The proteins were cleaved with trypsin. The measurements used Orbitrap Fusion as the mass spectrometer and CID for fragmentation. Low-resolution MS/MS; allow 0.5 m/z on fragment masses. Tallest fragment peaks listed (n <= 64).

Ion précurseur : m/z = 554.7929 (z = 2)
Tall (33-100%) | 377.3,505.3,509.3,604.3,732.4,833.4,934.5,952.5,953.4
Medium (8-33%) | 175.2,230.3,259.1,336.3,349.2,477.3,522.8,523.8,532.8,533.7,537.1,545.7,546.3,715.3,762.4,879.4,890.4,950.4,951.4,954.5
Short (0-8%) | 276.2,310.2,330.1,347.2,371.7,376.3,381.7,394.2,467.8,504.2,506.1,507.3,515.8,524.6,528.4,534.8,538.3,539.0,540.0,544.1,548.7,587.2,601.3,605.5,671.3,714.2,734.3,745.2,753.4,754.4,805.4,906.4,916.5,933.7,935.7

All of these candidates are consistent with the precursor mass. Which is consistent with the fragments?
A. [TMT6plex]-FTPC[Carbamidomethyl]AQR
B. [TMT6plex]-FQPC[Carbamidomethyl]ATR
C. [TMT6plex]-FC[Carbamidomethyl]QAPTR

Option B: [TMT6plex]-FQPC[Carbamidomethyl]ATR. Matches (b and y ions) = 4 for A, 11 for B and 7 for C.

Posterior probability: 99%
Ion assignments:
- 505.3: b2
- 604.3: y5
- 833.4: b5
- 377.3: b1
- 732.4: y6
- 934.5: b6
- 762.4: b4
- 545.7: p-H2O++
- 175.2: y1
- 349.2: a1
- 715.3: y6-NH3
- 477.3: a2
- 259.1: y2-NH3
- 805.4: a5
- 347.2: y3
- 506.1: b2 isotope
- 330.1: y3-NH3
- 916.5: b6-H2O
- 276.2: y2